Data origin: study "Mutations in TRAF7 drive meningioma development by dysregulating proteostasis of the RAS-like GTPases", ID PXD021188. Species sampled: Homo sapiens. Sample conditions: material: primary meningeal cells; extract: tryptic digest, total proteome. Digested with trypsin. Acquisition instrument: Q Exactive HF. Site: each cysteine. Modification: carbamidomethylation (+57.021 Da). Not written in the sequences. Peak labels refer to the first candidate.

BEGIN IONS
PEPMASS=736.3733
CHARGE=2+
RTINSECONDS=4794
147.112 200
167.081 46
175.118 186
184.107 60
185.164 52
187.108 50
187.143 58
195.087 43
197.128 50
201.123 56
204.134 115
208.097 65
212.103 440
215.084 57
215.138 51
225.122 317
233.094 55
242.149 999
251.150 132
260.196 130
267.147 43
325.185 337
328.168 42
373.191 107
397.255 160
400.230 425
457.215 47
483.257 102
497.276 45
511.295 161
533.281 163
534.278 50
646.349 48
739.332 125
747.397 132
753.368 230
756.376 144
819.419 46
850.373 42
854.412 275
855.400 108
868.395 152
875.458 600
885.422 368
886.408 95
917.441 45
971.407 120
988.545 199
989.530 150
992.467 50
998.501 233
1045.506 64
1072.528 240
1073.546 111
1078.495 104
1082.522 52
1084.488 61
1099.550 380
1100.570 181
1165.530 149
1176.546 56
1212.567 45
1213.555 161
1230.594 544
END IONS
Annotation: y1 +K at 147.11; y2 +L at 260.20; y3 +H at 397.26; y4 +N at 511.30; y6 +NM at 756.38; y7 +E at 885.42; y8 +I at 998.50; y9 +T at 1099.55; y10 +M at 1230.59; b2 +LQ at 242.15; b3 +M at 373.19; y7-NH3 at 868.40; y9-NH3 at 1082.52; y10-NH3 at 1213.56; b2-NH3 at 225.12; b4-NH3 at 457.22; int. TI-CO at 187.14; int. TI-H2O at 197.13; int. MT-H2O at 215.08; int. TI at 215.14; int. MT at 233.09; int. HL at 251.15
Likeliest peptide: LQMTIENMNHLK
P(correct): 0.99
Elemental formula: C62H106N18O19S2 | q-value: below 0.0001 | Source protein: Mini-chromosome maintenance complex-binding protein (MCMBP, Q9BTE3) | Position in protein: 420-431 | Precursor neutral mass: 1470.732 Da | Residues the ladder does not order: L1-Q2, N7-M8